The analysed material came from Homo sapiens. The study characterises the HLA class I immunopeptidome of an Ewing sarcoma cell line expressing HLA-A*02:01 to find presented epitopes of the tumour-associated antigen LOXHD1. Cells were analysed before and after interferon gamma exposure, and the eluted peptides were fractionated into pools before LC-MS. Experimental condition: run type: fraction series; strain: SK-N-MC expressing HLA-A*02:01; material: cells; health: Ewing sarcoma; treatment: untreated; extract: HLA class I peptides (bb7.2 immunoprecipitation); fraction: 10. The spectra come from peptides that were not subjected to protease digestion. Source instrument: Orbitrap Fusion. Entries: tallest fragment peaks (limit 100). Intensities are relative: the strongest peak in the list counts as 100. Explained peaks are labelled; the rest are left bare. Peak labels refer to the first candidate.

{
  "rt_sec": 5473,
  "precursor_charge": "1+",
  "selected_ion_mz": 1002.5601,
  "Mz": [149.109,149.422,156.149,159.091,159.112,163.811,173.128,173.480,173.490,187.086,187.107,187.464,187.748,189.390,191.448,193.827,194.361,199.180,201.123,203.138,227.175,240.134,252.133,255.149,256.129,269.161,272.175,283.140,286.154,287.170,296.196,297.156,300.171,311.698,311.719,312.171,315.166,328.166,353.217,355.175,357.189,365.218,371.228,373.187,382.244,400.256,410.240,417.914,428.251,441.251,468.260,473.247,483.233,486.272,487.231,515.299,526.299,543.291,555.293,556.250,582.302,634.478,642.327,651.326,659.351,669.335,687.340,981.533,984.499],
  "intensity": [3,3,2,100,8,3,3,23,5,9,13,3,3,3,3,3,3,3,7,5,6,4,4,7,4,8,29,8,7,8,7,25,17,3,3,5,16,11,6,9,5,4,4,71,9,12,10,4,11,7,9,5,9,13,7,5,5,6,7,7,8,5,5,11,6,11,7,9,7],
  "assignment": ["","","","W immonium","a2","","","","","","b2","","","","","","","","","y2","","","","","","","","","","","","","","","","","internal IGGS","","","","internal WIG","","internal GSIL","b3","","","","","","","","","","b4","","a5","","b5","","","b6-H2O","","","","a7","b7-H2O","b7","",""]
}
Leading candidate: SVWIGGSILA (0.99)
Mass error: -1.8 ppm
Explained intensity: 41%
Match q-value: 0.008